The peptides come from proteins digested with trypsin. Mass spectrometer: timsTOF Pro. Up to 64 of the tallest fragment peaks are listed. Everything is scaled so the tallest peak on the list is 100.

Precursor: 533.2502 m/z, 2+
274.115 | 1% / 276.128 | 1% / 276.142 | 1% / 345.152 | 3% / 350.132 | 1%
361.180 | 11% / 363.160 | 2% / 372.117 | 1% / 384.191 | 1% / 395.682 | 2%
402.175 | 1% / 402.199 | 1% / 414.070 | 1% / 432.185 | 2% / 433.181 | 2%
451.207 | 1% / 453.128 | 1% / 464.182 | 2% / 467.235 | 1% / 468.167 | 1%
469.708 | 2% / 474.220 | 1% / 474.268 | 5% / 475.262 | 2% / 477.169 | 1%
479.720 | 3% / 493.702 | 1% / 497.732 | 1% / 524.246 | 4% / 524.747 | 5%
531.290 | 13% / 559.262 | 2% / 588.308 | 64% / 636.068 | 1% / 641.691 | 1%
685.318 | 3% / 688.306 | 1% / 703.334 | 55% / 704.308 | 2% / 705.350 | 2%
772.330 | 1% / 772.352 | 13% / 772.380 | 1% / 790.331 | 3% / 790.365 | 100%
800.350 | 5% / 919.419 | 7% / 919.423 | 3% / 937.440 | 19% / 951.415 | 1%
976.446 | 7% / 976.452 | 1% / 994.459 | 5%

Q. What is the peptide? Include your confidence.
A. AGFSDGGLGER
Probability: 0.99
Next best: none

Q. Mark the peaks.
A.
b4-H2O: 345.152
FSD internal: 350.132
y3: 361.180
b4: 363.160
y8++: 395.682
y4: 474.268
y10++: 497.732
p-H2O++: 524.246
p-NH3++: 524.747
y5: 531.290
y6: 588.308
y7-H2O: 685.318
y7: 703.334
y8-H2O: 772.352
y8: 790.365
y9-H2O: 919.423
y9: 937.440
y10-H2O: 976.446
y10: 994.459

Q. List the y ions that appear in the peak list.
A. y3, y4, y5, y6, y7, y8, y9 and y10.